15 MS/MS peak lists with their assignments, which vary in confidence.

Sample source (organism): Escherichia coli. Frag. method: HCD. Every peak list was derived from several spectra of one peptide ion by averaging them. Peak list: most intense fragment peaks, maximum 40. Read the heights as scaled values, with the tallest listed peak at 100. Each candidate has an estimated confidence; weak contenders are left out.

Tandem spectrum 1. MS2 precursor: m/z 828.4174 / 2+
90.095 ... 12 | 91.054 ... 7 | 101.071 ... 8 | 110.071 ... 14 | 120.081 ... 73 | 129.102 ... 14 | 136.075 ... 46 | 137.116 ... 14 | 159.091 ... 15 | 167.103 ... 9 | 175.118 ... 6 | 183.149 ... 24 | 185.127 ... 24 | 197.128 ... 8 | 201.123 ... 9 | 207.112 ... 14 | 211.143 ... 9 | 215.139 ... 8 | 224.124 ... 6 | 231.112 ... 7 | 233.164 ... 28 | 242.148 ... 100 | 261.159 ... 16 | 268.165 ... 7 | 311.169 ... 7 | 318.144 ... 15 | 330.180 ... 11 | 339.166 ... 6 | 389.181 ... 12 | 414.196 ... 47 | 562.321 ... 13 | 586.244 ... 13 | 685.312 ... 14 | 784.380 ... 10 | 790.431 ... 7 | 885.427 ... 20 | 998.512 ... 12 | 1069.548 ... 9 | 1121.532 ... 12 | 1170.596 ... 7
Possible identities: {"IFSFTALTVVGDGN[Deamidated]GR[Deamidated]": "toss-up"}
Matched peaks: 120.08: imm F | 233.16: a_2 | 261.16: b_2 | 330.18: b_3-H2O

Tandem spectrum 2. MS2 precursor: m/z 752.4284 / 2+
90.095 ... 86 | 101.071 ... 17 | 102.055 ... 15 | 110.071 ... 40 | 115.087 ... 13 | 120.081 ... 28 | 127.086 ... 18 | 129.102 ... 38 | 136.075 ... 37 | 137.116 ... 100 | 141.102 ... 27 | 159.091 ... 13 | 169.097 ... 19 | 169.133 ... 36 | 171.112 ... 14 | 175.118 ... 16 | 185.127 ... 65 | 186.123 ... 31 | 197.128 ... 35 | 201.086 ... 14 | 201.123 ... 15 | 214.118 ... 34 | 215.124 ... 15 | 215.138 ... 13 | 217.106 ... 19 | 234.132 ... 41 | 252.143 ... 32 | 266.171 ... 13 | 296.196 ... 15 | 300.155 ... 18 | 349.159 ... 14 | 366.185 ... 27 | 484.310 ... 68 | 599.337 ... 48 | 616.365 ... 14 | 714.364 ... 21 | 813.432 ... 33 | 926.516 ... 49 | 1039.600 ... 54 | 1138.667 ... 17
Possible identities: {"DK[Label:13C(6)15N(2)]NVLLVDDSIVR[Label:13C(6)15N(4)]": "near certain"}
Calculated mass: 1502.8423 Da
Cleavages seen: 9 of 12
Residues the ladder does not order: D1-K2, S10-V12
Matched peaks: 185.13: y_1 | 234.13: b_2-H2O | 252.14: b_2 | 349.16: b_3-NH3 | 366.19: b_3 | 484.31: y_4 | 599.34: y_5 | 714.36: y_6 | 813.43: y_7 | 926.52: y_8 | 1039.60: y_9 | 1138.67: y_10

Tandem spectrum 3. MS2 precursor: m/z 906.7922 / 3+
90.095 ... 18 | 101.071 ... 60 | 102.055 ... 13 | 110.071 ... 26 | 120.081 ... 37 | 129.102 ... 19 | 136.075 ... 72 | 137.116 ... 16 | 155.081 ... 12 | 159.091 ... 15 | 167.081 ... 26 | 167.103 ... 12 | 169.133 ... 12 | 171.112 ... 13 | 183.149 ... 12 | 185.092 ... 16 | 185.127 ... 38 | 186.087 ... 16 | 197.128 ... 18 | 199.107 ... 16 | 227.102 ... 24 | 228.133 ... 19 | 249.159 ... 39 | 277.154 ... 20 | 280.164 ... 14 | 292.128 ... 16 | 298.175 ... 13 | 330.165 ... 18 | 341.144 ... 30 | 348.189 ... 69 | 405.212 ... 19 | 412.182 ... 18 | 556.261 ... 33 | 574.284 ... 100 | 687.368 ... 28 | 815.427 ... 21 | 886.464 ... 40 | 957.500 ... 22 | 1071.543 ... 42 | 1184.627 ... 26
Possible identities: {"LYQPQDATTNPSLILN[Deamidated]AAQIPEYR[Deamidated]": "long shot", "LYQPQDATTNPSLILNAAQ[Deamidated]IPEYR[Deamidated]": "long shot", "LYQPQDATTN[Deamidated]PSLILNAAQIPEYR[Deamidated]": "long shot", "LYQPQ[Deamidated]DATTNPSLILNAAQIPEYR[Deamidated]": "long shot"}
These differ only in where the modification sits.
Matched peaks, assuming the first: 101.07: imm Q | 102.06: imm E | 136.08: imm Y | 249.16: a_2 | 277.15: b_2 | 405.21: b_3

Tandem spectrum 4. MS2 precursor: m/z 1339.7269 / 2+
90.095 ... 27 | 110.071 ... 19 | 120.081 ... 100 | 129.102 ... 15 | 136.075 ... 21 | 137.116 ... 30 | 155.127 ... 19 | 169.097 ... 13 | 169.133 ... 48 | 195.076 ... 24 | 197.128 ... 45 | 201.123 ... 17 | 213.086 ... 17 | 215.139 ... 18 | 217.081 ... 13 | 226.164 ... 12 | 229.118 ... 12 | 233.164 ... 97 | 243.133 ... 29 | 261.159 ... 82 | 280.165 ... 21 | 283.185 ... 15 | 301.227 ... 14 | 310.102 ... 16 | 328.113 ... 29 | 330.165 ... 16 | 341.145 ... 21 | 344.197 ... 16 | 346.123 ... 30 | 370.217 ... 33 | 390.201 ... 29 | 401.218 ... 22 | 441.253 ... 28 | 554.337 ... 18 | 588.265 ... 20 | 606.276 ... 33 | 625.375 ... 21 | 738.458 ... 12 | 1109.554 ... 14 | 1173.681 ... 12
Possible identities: {"FLETDIPVFGIC[Carbamidomethyl]LGHQLLALASGAK[Label:13C(6)15N(2)]": "near certain"}
Calculated mass: 2677.4393 Da
Cleavages seen: 12 of 24
Residues the ladder does not order: F1-L2, T4-D5, I6-L13, G14-L17
Matched peaks: 110.07: imm H | 120.08: imm F | 137.12: y_1-H2O | 155.13: y_1 | 169.13: int PV-CO | 197.13: int PV | 201.12: int DI-CO | 215.14: int LE-CO | 217.08: int TD | 226.16: y_2 | 229.12: int DI | 233.16: a_2 | 243.13: int LE | 261.16: b_2 | 283.19: y_3 | 328.11: int ETD-H2O | 330.17: int TDI | 344.20: int PVF | 346.12: int ETD | 370.22: y_4 | 390.20: b_3 | 401.22: int PVFG | 441.25: y_5 | 554.34: y_6 | 588.27: b_5-H2O | 606.28: b_5 | 625.38: y_7 | 738.46: y_8 | 1173.68: y_12

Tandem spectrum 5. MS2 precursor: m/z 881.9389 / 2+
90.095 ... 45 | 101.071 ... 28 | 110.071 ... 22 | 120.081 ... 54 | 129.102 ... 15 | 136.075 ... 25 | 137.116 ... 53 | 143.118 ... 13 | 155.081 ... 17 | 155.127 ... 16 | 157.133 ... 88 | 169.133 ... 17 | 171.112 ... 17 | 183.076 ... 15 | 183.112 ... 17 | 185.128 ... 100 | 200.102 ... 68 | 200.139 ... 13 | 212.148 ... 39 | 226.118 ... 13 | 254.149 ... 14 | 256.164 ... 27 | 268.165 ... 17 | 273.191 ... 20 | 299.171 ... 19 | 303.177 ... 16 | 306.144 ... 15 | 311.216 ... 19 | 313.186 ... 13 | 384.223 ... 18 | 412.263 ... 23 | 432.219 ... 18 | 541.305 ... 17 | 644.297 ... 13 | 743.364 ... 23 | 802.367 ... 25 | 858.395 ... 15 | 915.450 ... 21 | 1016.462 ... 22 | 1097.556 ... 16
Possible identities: {"AIAQVGTISAN[Deamidated]SDETVGK[Deamidated]": "toss-up", "AIAQ[Deamidated]VGTISANSDETVGK[Deamidated]": "long shot"}
These differ only in where the modification sits.
Matched peaks, assuming the first: 101.07: imm Q | 157.13: a_2 | 185.13: b_2 | 256.16: b_3 | 299.17: int AQV | 313.19: int IAQ | 384.22: b_4 | 1097.56: b_12-NH3

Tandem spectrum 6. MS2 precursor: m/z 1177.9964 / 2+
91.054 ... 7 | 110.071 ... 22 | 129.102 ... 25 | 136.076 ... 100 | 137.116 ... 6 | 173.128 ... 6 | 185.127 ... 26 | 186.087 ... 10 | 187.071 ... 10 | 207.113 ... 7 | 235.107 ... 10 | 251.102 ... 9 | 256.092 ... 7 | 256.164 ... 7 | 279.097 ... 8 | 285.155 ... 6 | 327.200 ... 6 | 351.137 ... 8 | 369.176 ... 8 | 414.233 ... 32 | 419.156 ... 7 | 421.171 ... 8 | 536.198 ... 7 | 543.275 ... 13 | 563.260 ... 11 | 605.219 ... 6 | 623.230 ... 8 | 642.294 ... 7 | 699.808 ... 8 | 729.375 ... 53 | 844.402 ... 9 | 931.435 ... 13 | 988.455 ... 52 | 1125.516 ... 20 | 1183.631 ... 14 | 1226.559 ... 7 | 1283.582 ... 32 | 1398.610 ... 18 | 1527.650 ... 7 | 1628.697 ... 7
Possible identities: {"ADYADSLTEN[Deamidated]GTHGSDSVESAAR[Deamidated]": "toss-up"}
Matched peaks: 110.07: imm H | 136.08: imm Y | 187.07: b_2 | 421.17: b_4 | 536.20: b_5 | 605.22: b_6-H2O | 623.23: b_6

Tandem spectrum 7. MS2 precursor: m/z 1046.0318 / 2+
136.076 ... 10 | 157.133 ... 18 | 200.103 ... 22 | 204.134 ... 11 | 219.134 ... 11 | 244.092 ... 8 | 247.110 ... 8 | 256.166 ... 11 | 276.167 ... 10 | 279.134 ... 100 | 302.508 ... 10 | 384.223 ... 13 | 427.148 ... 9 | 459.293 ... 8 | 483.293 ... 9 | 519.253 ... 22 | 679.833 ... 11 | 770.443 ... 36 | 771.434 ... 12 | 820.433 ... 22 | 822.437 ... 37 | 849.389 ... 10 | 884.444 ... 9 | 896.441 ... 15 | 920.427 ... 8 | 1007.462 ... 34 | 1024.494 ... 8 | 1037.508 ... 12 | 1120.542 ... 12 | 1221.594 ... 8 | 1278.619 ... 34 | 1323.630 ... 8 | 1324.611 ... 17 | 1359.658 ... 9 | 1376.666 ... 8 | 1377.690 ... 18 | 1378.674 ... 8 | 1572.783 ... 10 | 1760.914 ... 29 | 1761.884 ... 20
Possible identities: {"DSKAIAQVGTISANSDETVGK": "very likely"}
Calculated mass: 2090.0491 Da
Cleavages seen: 9 of 20
Residues the ladder does not order: D1-K3, A4-Q7, N14-V19, G20-K21
Matched peaks: 204.13: y_2 | 256.17: int AIA | 384.22: int AIAQ | 849.39: y_8 | 920.43: y_9 | 1007.46: y_10 | 1037.51: precursor-NH3^2 | 1120.54: y_11 | 1221.59: y_12 | 1278.62: y_13 | 1359.66: y_14-H2O | 1377.69: y_14 | 1378.67: y_14+i | 1760.91: y_18

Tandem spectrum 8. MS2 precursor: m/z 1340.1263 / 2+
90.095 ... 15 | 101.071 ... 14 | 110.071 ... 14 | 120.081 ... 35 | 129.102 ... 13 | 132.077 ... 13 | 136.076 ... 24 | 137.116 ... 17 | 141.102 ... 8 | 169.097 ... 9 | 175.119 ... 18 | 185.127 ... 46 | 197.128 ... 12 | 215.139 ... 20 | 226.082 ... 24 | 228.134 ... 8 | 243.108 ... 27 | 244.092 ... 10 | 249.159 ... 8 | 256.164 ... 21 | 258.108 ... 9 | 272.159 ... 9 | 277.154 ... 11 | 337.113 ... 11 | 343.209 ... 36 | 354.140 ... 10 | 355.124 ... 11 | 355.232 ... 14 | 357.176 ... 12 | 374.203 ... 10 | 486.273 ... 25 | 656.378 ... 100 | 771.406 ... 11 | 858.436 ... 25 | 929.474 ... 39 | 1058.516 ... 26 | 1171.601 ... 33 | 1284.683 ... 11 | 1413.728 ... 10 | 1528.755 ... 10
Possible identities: {"IENQEGLN[Deamidated]N[Deamidated]FDEILEASDGIMVAR": "long shot", "IENQ[Deamidated]EGLN[Deamidated]NFDEILEASDGIMVAR": "long shot", "IENQ[Deamidated]EGLNN[Deamidated]FDEILEASDGIMVAR": "long shot", "IENQEGLN[Deamidated]NFDEILEASDGIMVAR[Deamidated]": "long shot"}
These differ only in where the modification sits.
Matched peaks, assuming the first: 101.07: imm Q | 120.08: imm F | 175.12: y_1 | 215.14: a_2 | 357.18: b_3

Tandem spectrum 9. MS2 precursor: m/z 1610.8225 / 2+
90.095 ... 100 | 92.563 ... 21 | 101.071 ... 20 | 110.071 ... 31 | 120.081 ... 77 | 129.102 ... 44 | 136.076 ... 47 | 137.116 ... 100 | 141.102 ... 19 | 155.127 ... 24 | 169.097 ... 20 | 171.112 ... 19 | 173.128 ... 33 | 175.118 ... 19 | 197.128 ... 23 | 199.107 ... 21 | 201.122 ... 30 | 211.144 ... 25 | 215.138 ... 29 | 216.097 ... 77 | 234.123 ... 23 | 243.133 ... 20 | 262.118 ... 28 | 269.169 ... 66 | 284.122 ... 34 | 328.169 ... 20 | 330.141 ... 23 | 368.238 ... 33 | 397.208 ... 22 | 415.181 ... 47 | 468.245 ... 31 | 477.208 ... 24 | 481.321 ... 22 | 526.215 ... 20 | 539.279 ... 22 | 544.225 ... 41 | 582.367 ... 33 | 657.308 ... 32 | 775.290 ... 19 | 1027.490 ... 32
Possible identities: {"NTNFEDAK[Label:13C(6)15N(2)]VLAEQALAQPTTDELMTLVNK[Label:13C(6)15N(2)]": "very likely"}
Calculated mass: 3219.6304 Da
Cleavages seen: 9 of 28
Residues the ladder does not order: N1-T2, E5-V9, L10-M24
Matched peaks: 101.07: imm Q | 120.08: imm F | 137.12: y_1-H2O | 155.13: y_1 | 216.10: b_2 | 269.17: y_2 | 330.14: b_3 | 368.24: y_3 | 415.18: int PTTD | 477.21: b_4 | 481.32: y_4 | 544.23: int PTTDE | 582.37: y_5 | 657.31: int PTTDEL | 775.29: b_7-NH3 | 1027.49: b_9

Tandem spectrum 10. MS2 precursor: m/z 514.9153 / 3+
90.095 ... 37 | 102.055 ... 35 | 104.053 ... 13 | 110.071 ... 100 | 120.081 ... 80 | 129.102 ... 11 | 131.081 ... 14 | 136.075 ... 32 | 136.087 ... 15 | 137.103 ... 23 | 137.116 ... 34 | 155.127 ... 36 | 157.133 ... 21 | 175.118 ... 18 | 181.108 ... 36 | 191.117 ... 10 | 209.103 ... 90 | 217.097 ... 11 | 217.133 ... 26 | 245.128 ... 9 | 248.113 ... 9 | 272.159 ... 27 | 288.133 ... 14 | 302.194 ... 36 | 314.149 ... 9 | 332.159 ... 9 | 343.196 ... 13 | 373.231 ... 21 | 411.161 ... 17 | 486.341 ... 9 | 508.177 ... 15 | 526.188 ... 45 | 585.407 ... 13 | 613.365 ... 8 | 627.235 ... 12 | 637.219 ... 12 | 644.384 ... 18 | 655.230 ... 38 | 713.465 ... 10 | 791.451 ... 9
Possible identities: {"HASDDEPFSALAFK[Label:13C(6)15N(2)]": "near certain"}
Calculated mass: 1541.7242 Da
Cleavages seen: 9 of 13
Residues the ladder does not order: H1-A2, S3-D4, S9-L11
Matched peaks: 102.06: imm E | 110.07: imm H | 120.08: imm F | 137.12: y_1-H2O | 155.13: y_1 | 181.11: a_2 | 209.10: b_2 | 217.13: int PF-CO | 245.13: int PF | 272.16: int SAL | 302.19: y_2 | 314.15: int PFS-H2O | 332.16: int PFS | 343.20: int SALA | 373.23: y_3 | 411.16: b_4 | 508.18: b_5-H2O | 526.19: b_5 | 627.24: a_6 | 637.22: b_6-H2O | 644.38: y_6 | 655.23: b_6 | 791.45: y_7

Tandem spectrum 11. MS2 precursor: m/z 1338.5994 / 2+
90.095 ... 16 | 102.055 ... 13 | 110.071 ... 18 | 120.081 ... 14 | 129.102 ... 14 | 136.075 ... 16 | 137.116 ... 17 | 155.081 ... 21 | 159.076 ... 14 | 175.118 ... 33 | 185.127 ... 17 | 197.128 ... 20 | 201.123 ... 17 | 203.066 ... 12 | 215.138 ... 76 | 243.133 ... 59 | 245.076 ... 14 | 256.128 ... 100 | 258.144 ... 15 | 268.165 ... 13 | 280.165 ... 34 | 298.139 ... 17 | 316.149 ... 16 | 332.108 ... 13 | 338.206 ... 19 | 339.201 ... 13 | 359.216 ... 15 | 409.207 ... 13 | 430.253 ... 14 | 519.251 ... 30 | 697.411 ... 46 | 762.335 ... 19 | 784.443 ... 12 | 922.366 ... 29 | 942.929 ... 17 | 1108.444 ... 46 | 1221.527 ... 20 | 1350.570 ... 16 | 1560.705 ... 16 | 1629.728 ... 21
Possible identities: {"EILSDEPGMS[Carbamidomethyl]PLEIWC[Carbamidomethyl]NESQER": "very likely"}
Calculated mass: 2675.1843 Da
Cleavages seen: 9 of 21
Residues the ladder does not order: E1-I2, L3-S10, P11-L12, N17-E18, S19-E21
Matched peaks: 102.06: a_1 | 175.12: y_1 | 215.14: a_2 | 243.13: b_2 | 298.14: int LSD-H2O | 316.15: int LSD | 332.11: int SDE | 338.21: b_3-H2O | 519.25: y_4 | 762.34: y_6 | 922.37: y_7 | 1108.44: y_8 | 1221.53: y_9 | 1350.57: y_10 | 1560.71: y_12

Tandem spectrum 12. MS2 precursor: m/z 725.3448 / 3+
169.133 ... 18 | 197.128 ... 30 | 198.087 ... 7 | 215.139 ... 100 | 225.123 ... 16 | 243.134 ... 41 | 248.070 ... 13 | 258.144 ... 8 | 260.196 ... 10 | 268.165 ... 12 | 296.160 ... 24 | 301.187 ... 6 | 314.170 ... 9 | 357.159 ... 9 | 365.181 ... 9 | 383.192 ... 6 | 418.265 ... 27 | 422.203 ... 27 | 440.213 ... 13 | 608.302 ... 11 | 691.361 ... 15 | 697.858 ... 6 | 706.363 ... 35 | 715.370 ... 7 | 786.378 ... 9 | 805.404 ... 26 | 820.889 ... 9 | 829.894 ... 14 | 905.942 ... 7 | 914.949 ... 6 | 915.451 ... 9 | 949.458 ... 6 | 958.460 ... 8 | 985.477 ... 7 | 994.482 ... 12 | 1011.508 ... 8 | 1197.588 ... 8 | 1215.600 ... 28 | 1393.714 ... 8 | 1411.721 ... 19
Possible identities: {"ELASGLS[Phospho]CPVGFKNGTDGTIK": "toss-up", "ELAS[Phospho]GLSCPVGFKNGTDGTIK": "long shot"}
These differ only in where the modification sits.
Matched peaks, assuming the first: 169.13: int PV-CO | 197.13: int PV | 215.14: a_2 | 225.12: b_2-H2O | 243.13: b_2 | 258.14: y_5-H2O^2 | 260.20: y_2 | 296.16: b_3-H2O | 314.17: b_3 | 357.16: int CPVG | 383.19: b_4-H2O | 418.27: y_4 | 440.21: b_5-H2O | 691.36: y_7 | 805.40: y_8 | 829.89: b_17-H3PO4^2

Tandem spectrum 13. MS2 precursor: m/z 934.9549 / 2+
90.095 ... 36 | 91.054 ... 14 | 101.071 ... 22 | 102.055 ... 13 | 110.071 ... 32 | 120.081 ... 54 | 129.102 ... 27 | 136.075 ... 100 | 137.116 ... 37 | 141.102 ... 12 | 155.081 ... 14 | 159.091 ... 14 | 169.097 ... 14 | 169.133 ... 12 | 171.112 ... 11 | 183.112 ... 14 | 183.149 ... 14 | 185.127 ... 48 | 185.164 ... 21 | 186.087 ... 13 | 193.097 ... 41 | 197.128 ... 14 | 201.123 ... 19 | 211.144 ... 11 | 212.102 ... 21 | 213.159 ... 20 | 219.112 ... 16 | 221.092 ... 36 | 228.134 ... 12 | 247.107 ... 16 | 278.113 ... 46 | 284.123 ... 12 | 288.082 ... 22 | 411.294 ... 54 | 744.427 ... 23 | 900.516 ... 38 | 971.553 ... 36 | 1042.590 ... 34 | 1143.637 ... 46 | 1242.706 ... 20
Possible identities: {"GYGAGN[Deamidated]DVTAAGVFADLLR[Deamidated]": "toss-up"}
Matched peaks: 120.08: imm F | 136.08: imm Y | 186.09: int GAG | 193.10: a_2 | 221.09: b_2 | 228.13: int AGV | 278.11: b_3 | 288.08: int GN[Deamidated]D

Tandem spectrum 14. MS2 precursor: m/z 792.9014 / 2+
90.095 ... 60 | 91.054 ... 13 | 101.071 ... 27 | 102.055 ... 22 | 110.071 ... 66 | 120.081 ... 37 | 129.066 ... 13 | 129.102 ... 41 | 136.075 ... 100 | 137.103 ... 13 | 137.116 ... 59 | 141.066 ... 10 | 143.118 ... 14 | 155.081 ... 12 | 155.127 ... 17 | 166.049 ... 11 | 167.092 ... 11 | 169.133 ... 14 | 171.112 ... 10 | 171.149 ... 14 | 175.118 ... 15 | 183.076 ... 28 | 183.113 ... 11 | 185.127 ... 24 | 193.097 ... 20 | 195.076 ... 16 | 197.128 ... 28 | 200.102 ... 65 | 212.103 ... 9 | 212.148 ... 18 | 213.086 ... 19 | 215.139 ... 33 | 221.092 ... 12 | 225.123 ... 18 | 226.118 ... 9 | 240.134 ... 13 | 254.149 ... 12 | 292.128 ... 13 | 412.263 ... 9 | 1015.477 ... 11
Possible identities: {"AQVGTISANSDETVGK[Label:13C(6)15N(2)]": "very likely"}
Calculated mass: 1583.7882 Da
Cleavages seen: 5 of 15
Residues the ladder does not order: A1-Q2, V3-I6, S7-E12, T13-V14
Matched peaks: 101.07: imm Q | 102.06: imm E | 137.12: y_1-H2O | 155.13: y_1 | 183.08: b_2-NH3 | 200.10: b_2 | 212.15: y_2 | 412.26: y_4 | 1015.48: y_10

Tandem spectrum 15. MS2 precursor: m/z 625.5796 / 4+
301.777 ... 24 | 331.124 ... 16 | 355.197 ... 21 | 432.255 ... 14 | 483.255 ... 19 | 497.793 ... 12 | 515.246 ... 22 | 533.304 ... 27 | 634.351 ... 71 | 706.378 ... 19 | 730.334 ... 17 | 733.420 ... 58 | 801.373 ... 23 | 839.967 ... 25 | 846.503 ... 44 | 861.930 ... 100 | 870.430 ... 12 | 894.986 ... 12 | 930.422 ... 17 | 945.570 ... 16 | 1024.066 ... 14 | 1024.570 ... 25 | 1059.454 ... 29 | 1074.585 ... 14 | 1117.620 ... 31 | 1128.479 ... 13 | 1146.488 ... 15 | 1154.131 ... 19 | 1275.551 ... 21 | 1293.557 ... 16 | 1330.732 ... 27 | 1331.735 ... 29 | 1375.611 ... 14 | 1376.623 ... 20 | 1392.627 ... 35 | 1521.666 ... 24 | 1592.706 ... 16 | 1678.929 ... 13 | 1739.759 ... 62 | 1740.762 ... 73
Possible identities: {"IGTTGAIQPH[Phospho]INVGDVLVTTASVR": "very likely"}
Calculated mass: 2498.2894 Da
Cleavages seen: 8 of 23
Residues the ladder does not order: I1-I11, N12-V13, G14-D15, A21-R24
Matched peaks: 355.20: b_4-H2O | 432.26: y_4 | 483.26: b_6-H2O | 533.30: y_5 | 634.35: y_6 | 733.42: y_7 | 846.50: y_8 | 945.57: y_9 | 1117.62: y_11 | 1330.73: y_13 | 1331.74: y_13+i